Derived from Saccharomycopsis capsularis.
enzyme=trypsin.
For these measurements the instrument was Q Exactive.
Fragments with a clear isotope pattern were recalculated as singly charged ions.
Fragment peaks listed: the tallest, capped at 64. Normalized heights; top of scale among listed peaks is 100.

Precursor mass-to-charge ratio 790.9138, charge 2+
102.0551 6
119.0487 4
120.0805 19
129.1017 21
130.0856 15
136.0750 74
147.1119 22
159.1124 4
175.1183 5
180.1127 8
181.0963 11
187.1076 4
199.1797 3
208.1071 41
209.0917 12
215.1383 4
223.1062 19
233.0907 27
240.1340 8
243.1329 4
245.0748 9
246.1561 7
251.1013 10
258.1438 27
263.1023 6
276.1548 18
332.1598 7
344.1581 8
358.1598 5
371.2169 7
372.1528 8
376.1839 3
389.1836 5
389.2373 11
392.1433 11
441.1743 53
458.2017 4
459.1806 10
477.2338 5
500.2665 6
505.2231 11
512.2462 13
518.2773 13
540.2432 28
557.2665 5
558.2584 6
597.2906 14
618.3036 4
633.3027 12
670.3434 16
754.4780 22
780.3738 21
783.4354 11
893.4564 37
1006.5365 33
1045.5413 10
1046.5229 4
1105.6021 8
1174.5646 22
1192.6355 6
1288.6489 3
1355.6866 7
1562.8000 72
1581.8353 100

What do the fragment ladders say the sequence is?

Neutral precursor mass: 1579.813 Da, from m/z 790.9138 at charge 2+.

Start at 19.018 (water plus a proton) and follow the y series from the C-terminus:
y1 147.1119: +128.0941 = K
y2 276.1548: +129.0429 = E
y3 389.2373: +113.0825 = L/I
y4 518.2773: +129.0400 = E
y5 633.3027: +115.0254 = D
y6 780.3738: +147.0711 = F
y7 893.4564: +113.0826 = L/I
y8 1006.5365: +113.0801 = L/I
y9 1105.6021: +99.0656 = V
y10 1192.6355: +87.0334 = S
y11 1355.6866: +163.0511 = Y
MH+ exceeds the last y ion by 225.13, corresponding to possibly K + P

Partial sequence: (225.13 Da)YSVLLFDELEK. Leu and Ile weigh the same, so both are written L.

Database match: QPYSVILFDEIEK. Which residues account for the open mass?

225.13 Da is QP, whose residues add up to 225.111.
Its calculated mass is 1579.813 Da, and the precursor gives 1579.813.

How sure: 99%
Labelled peaks:
- 102.06: imm(E)
- 120.08: imm(F)
- 129.10: y1-H2O
- 130.09: y1-NH3
- 136.08: imm(Y)
- 147.11: y1
- 159.11: int(SV-CO)
- 187.11: int(SV)
- 208.11: b2-H2O
- 209.09: b2-NH3
- 215.14: int(EI-CO)
- 223.11: int(YS-CO)
- 233.09: int(YS-H2O)
- 243.13: int(EI)
- 245.07: int(DE)
- 251.10: int(YS)
- 258.14: y2-H2O
- 263.10: int(FD)
- 276.15: y2
- 358.16: int(DEI)
- 372.15: b3-NH3
- 376.18: int(LFD)
- 389.18: b3
- 389.24: y3
- 392.14: int(FDE)
- 458.20: b4-H2O
- 459.18: b4-NH3
- 500.27: y4-H2O
- 505.22: int(LFDE)
- 518.28: y4
- 557.27: b5-H2O
- 558.26: b5-NH3
- 633.30: y5
- 670.34: b6-H2O
- 780.37: y6
- 783.44: b7-H2O
- 893.46: y7
- 1006.54: y8
- 1045.54: b9-H2O
- 1046.52: b9-NH3
- 1105.60: y9
- 1174.56: b10-H2O
- 1192.64: y10
- 1288.65: b11-NH3
- 1355.69: y11